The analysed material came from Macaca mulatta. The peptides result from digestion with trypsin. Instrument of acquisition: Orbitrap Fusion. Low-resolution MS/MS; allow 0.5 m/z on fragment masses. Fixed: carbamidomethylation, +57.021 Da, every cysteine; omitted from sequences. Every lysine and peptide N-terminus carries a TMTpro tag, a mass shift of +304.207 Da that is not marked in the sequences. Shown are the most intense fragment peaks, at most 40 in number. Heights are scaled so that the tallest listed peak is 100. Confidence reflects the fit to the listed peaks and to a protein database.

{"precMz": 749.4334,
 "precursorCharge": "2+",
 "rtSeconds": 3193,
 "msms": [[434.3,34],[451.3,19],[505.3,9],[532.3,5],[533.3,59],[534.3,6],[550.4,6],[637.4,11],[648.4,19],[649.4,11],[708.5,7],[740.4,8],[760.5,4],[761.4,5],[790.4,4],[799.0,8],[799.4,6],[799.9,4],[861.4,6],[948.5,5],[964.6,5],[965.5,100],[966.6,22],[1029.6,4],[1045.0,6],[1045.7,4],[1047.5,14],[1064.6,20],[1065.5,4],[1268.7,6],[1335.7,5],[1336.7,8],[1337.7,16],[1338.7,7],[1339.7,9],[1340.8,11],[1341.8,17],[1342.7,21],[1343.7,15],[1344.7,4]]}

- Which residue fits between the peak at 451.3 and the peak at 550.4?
  The gap is 99.1, which matches valine (V), residue mass 99.1.

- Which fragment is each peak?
  451.3,y1 +K
550.4,y2 +V
637.4,y3 +S
708.5,y4 +A
965.5,y6 +PC
1064.6,y7 +V
434.3,b1 +E
533.3,b2 +V
790.4,b4 +PC
861.4,b5 +A
948.5,b6 +S
1047.5,b7 +V
532.3,y2-H2O
1029.6,b7-H2O
505.3,a2
740.4,prec-H2O++
534.3,b2 M+1
966.6,y6 M+1
1065.5,y7 M+1

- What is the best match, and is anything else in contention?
  EVPCASVK
Match probability: 99%

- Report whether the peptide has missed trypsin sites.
  Missed sites: 0.

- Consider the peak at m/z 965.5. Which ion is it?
  Peak m/z 965.5 -> y6: the last 6 residues (PCASVK), charge 1+.

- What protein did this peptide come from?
  Complement component C7 (C7, A0A1D5Q0A8), residues 442 to 449; number of other genes with the same peptide: 1.

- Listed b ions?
  b1, b2, b4, b5, b6 and b7.